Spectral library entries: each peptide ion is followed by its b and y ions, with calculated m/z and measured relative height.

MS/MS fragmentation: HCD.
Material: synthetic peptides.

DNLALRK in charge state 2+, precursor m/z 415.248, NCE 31
147.113 922 y1
230.077 999 b2
300.713 132 y5++
303.214 205 y2
357.735 173 y6++
416.298 544 y3
487.335 962 y4
600.419 716 y5

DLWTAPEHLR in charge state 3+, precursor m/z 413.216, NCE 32
175.119 181 y1
213.135 67 y3++
229.118 103 b2
288.203 114 y2
326.182 985 y5++
361.701 155 y6++
412.225 23 y7++
425.262 320 y3
505.264 18 y8++
554.305 216 y4
651.357 999 y5
722.394 439 y6
823.442 312 y7

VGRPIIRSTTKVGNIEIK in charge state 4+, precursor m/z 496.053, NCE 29
147.113 922 y1
157.097 104 b2
260.197 840 y2
313.198 76 b3
386.732 79 y7++
389.239 100 y3
396.764 52 b7++
436.942 383 b12+++
455.949 68 b13+++
493.963 89 b14+++
502.324 118 y4
531.658 119 b15+++
541.327 323 b10++
557.005 59 y15+++
574.672 794 b16+++
595.343 63 y11++
605.375 999 b11++
612.367 334 b17+++
616.366 120 y5
673.388 468 y6
673.394 468 y12++
683.420 93 b13++
740.441 120 b14++
772.456 141 y7
861.505 103 b16++

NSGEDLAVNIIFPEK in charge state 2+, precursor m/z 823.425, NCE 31
147.113 134 y1
202.082 277 b2
259.104 77 b3
276.155 45 y2
373.208 999 y3
388.146 108 b4
503.173 68 b5
520.277 519 y4
616.257 94 b6
633.361 149 y5
687.294 60 b7
860.488 222 y7
959.556 223 y8
1013.490 114 b10
1030.593 406 y9
1143.677 135 y10
1258.704 164 y11
1444.768 108 y13

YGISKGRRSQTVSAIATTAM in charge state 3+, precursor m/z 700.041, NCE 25
150.058 432 y1
221.092 448 b2
221.095 448 y2
322.143 115 y3
423.191 65 y4
606.325 154 b6
746.405 189 b14++
746.899 128 y14++
802.947 528 b15++
838.466 851 b16++
839.457 144 y16++
888.989 532 b17++
939.513 742 b18++
939.515 742 y18++
975.032 999 b19++

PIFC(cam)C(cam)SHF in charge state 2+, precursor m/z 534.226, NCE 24
166.086 7 y1
211.144 331 b2
303.145 37 y2
358.213 50 b3
390.177 21 y3
429.157 42 y6++
451.686 147 b7++
485.699 29 y7++
518.243 11 b4
550.208 46 y4
710.238 165 y5
765.306 8 b6
857.307 999 y6
970.391 162 y7

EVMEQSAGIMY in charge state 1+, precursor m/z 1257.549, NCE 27
229.118 310 b2
313.122 196 y2
360.159 393 b3
426.206 64 y3
489.201 456 b4
554.264 59 y5
617.260 419 b5
641.296 76 y6
704.292 462 b6
769.355 135 y7
775.329 254 b7
832.351 999 b8
945.435 686 b9
1076.475 105 b10

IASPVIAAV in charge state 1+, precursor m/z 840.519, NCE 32
118.086 3 y1
185.128 138 b2
189.123 87 y2
260.160 23 y3
272.160 167 b3
369.213 78 b4
373.245 85 y4
468.282 999 b5
569.366 226 y6
581.366 255 b6
652.403 174 b7
656.398 32 y7
723.440 64 b8

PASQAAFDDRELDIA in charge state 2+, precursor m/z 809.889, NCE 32
169.097 999 b2
203.139 67 y2
256.129 497 b3
384.188 395 b4
455.225 227 b5
1164.553 619 y10
1235.590 503 y11
1363.649 157 y12
1450.681 396 y13
1521.718 242 y14

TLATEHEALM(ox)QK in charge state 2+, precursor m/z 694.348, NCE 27
147.113 111 y1
215.139 458 b2
275.171 149 y2
286.176 230 b3
387.224 75 b4
422.207 206 y3
436.718 112 y7++
483.748 7 b9++
501.240 59 y8++
516.266 61 b5
535.291 83 y4
551.763 361 y9++
557.266 40 b10++
587.282 999 y10++
606.328 200 y5
621.295 42 b11++
643.824 162 y11++
653.325 230 b6
735.371 205 y6
782.368 142 b7
853.405 131 b8
872.429 419 y7
966.489 179 b9
1001.472 154 y8
1102.520 203 y9
1113.525 150 b10
1173.557 281 y10
1241.583 72 b11

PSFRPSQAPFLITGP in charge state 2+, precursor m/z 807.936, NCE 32
116.071 563 y1
173.092 547 y2
185.092 29 b2
274.140 374 y3
387.224 70 y4
400.706 10 b7++
436.225 232 b8++
484.751 448 b9++
488.262 131 b4
500.308 10 y5
558.285 999 b10++
585.314 8 b5
614.827 692 b11++
671.369 80 b12++
672.346 17 b6
721.893 72 b13++
744.429 34 y7
750.404 44 b14++
800.405 131 b7
871.442 591 b8
968.495 18 b9
1115.563 422 b10
1228.647 536 b11
1283.711 7 y12
1341.731 402 b12
1442.779 81 b13
1499.801 45 b14

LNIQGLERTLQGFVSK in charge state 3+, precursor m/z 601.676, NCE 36
147.113 210 y1
228.134 999 b2
234.145 683 y2
333.213 183 y3
341.218 107 b3
480.282 63 y4
518.301 19 y9++
537.303 146 y5
582.822 26 y10++
639.364 47 y11++
665.362 51 y6
667.875 507 y12++
731.904 309 y13++
788.446 263 y14++
845.468 137 y15++
1035.595 23 y9
1164.637 22 y10
1334.743 73 y12